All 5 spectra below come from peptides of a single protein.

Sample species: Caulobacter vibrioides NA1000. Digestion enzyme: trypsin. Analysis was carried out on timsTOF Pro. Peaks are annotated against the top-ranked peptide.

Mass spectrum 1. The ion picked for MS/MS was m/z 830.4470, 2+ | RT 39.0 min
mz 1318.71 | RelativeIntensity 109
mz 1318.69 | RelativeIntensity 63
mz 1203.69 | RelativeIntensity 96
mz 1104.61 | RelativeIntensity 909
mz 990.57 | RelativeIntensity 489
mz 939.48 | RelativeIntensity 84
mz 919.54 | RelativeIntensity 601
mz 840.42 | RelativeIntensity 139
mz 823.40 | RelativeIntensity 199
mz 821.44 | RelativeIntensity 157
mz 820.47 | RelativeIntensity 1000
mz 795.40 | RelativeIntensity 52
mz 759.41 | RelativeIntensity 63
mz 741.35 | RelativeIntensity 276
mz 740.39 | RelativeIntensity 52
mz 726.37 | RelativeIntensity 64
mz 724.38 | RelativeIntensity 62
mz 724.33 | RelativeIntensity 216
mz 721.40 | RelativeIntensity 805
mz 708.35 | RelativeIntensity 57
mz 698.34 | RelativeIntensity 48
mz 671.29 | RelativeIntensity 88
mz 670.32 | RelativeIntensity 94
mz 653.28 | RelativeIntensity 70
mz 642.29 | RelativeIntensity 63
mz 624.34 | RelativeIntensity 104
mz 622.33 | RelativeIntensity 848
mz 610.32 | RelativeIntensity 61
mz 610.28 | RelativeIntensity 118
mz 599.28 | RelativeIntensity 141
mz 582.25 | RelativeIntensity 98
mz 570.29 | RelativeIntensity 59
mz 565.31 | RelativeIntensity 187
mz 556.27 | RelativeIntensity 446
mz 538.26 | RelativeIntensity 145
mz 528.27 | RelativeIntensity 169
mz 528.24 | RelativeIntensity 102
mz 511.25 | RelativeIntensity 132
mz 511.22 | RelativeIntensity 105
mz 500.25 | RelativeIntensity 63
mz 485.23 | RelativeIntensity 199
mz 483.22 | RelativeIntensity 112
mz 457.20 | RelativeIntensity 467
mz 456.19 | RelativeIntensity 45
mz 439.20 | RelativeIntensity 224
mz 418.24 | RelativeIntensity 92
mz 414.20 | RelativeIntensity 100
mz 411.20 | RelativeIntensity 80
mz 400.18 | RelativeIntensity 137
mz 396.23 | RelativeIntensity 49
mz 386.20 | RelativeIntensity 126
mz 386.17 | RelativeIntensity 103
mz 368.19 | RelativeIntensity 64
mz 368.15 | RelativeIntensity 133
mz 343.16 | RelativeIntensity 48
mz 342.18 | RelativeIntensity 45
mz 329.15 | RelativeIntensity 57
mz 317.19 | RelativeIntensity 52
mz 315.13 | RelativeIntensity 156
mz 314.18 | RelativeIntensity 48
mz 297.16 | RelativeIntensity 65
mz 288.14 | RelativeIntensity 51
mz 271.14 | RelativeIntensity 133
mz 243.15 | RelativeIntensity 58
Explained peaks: y8 = 820.47, y11 = 1104.61, y6 = 622.33, y7 = 721.40, y9 = 919.54, y10 = 990.57, b6 = 457.20, b7 = 556.27, b9 = 741.35, b6-H2O = 439.20, b9-NH3 = 724.33, b10-NH3 = 823.40, y5 = 565.31, a7 = 528.27, parent-H2O++ = 821.44, int(AGAD) = 315.13, b7-H2O = 538.26, b10 = 840.42, int(ADVN) = 400.18, b4 = 271.14, y13 = 1318.71, y12 = 1203.69, b8 = 670.32, y4 = 418.24, b11 = 939.48, b8-NH3 = 653.28, y16++ = 759.41, a4 = 243.15, int(DVN) = 329.15, y3 = 317.19, b5 = 342.18
Shortlist: {"AAAGADVNAVVVGFTAAR": "99%"}

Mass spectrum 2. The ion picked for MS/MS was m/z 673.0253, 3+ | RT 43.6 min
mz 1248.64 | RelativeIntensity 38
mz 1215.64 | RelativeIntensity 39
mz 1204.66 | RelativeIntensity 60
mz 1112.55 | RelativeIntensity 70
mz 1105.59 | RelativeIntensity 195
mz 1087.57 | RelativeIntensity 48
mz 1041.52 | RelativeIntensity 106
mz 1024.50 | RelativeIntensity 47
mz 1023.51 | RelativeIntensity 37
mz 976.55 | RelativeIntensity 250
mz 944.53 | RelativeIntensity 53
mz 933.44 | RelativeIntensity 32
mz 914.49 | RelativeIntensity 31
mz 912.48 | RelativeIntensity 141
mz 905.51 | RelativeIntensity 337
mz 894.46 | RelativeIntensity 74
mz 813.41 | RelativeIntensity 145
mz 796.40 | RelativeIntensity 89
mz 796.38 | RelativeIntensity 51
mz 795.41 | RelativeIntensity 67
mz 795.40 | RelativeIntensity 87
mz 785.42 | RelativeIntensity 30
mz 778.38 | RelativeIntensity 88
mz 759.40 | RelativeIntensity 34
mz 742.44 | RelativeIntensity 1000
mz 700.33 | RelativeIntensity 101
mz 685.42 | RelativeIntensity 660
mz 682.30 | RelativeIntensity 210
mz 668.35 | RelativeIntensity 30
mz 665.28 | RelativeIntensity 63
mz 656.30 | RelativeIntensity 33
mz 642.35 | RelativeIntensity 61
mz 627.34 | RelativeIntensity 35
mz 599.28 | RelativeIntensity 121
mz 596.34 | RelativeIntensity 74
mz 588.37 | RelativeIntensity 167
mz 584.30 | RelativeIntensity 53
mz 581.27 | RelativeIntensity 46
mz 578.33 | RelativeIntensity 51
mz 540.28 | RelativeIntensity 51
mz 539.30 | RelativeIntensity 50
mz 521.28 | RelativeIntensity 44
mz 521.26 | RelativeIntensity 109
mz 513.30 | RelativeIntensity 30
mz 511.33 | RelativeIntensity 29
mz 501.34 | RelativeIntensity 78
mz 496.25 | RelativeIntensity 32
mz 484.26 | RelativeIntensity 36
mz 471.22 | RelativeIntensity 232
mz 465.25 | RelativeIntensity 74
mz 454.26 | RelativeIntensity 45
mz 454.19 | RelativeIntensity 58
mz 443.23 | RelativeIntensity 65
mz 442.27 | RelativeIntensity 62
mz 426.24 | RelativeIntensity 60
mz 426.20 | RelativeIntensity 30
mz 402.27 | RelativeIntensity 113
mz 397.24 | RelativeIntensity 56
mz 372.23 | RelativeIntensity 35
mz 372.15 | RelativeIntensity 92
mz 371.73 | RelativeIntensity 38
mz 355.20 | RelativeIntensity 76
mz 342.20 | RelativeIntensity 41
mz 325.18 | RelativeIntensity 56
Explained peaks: y8 = 742.44, y7 = 685.42, y9 = 905.51, y10 = 976.55, b5 = 471.22, y11 = 1105.59, y6 = 588.37, b8 = 813.41, b9 = 912.48, b6 = 599.28, y4 = 402.27, b10 = 1041.52, b7 = 700.33, b4 = 372.15, b8-H2O isotope = 796.40, b8-H2O = 795.40, y5 = 501.34, int(PSVA) = 355.20, b9-H2O = 894.46, b11 = 1112.55, int(VQTL) = 442.27, y12 = 1204.66, int(PSVAA) = 426.24, b5-NH3 = 454.19, b8-NH3 = 796.38, y11-H2O = 1087.57, b10-NH3 = 1024.50, b6-H2O = 581.27, y8++ = 371.73, b10-H2O = 1023.51
Shortlist: {"DAANVQTLVEAYGPSVAALK": "99%"}

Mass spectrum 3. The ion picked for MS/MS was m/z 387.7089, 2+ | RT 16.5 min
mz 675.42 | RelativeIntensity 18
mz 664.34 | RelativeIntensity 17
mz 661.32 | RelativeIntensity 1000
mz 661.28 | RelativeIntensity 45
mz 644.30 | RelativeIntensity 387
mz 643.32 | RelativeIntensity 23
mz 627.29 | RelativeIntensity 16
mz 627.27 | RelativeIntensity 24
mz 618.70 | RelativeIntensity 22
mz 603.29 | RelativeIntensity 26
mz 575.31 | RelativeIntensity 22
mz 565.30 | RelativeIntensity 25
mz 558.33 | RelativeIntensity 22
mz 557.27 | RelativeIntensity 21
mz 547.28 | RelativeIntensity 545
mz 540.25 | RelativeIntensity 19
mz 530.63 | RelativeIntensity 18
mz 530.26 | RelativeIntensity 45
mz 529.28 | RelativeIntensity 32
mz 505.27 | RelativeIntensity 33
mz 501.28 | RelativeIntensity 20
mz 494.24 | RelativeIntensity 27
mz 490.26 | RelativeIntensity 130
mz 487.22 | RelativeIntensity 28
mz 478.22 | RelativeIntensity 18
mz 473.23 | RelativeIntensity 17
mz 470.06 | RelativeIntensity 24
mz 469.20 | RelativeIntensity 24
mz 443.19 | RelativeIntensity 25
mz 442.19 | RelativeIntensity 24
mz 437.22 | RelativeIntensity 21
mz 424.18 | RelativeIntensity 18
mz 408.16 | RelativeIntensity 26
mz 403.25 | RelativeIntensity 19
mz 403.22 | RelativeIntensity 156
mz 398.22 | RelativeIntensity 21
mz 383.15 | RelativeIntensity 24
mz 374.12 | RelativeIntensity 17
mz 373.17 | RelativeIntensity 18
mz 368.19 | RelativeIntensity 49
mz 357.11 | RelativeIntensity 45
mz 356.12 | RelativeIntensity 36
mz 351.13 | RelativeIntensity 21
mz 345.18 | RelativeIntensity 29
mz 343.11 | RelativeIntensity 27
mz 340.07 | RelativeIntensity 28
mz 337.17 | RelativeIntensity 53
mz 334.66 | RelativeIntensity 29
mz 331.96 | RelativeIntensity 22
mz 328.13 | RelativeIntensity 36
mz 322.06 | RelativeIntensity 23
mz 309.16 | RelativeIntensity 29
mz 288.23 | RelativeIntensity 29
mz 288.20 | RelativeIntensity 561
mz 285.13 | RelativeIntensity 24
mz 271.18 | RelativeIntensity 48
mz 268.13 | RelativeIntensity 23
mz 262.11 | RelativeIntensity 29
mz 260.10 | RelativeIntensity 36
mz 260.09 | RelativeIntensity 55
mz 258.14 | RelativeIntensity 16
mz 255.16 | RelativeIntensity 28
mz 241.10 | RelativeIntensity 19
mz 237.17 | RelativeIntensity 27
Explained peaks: y6 = 661.32, y2 = 288.20, y5 = 547.28, y6-NH3 = 644.30, y3 = 403.22, y4 = 490.26, int(GSD) = 260.09, y2-NH3 = 271.18, y5-NH3 = 530.26, y5-H2O = 529.28, b5 = 487.22, b5-H2O = 469.20, b3-NH3 = 268.13, y6-H2O = 643.32, int(GSDL) = 373.17, y4-NH3 = 473.23
Shortlist: {"INGSDLR": "99%"}

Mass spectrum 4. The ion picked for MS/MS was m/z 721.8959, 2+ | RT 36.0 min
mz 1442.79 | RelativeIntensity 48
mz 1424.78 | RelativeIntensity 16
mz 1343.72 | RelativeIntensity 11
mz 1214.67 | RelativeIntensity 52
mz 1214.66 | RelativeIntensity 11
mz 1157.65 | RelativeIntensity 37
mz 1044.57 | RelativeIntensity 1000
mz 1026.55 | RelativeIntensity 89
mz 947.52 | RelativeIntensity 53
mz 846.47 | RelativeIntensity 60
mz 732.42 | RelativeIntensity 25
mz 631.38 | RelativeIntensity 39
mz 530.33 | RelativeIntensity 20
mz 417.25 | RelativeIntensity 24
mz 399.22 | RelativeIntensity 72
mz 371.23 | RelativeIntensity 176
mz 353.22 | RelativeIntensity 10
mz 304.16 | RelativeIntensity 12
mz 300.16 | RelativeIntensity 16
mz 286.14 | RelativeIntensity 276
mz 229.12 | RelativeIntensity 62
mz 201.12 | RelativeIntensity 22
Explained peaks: y9 = 1044.57, b3 = 286.14, a4 = 371.23, b10 = 1026.55, b4 = 399.22, b2 = 229.12, y7 = 846.47, y8 = 947.52, y11 = 1214.67, parent = 1442.79, y5 = 631.38, y10 = 1157.65, y6 = 732.42, y3 = 417.25, a2 = 201.12, y4 = 530.33, int(EGL) = 300.16, y2 = 304.16, y12 = 1343.72
Shortlist: {"VEGLPTNTTLLER": "99%"}

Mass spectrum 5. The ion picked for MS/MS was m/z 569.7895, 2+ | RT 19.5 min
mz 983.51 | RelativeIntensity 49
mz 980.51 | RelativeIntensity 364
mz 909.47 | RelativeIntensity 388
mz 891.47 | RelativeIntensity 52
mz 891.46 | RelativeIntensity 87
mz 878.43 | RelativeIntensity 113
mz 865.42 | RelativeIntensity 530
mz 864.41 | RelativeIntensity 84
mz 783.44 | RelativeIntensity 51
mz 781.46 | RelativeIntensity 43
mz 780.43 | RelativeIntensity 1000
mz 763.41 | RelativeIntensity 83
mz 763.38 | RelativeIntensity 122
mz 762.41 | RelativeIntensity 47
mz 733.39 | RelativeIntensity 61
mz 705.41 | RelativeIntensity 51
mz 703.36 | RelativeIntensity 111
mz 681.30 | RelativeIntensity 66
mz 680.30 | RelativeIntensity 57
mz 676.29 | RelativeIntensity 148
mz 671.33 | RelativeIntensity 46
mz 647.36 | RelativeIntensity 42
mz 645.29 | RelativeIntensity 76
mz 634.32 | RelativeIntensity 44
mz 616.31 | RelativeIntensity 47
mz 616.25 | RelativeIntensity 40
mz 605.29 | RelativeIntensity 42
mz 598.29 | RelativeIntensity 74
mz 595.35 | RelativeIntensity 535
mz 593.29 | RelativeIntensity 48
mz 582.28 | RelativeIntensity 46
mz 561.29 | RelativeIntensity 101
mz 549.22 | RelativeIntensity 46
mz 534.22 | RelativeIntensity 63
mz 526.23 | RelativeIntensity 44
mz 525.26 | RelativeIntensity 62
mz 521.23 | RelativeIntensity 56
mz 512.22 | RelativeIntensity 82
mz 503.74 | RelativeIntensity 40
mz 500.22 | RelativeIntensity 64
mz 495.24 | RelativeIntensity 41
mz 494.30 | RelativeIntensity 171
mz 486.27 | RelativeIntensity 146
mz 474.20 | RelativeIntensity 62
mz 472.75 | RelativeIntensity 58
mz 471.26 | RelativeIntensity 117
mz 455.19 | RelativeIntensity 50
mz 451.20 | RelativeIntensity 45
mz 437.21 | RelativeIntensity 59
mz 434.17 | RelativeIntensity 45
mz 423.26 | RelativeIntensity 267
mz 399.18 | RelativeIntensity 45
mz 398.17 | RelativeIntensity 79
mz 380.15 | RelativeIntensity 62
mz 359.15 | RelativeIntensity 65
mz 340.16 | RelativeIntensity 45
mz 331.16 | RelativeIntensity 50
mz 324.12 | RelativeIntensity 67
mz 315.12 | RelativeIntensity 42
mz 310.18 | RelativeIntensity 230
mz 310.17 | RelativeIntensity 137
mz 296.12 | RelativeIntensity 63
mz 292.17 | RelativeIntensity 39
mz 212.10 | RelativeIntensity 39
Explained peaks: y7 = 780.43, y5 = 595.35, y8 = 909.47, y9 = 980.51, y3 = 423.26, y2 = 310.18, y4 = 494.30, parent-NH3++ = 561.29, y8-H2O = 891.46, y7-NH3 = 763.41, b5-H2O = 398.17, b7 = 645.29, b4 = 359.15, y10-H2O++ = 525.26, a4 = 331.16, y7-H2O = 762.41, b6-H2O = 526.23, b3-H2O = 212.10, y2-H2O = 292.17
Shortlist: {"ASAEGQTALYK": "99%"}

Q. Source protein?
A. NAD-specific glutamate dehydrogenase GdhZ (gdhZ, A0A0H3C571).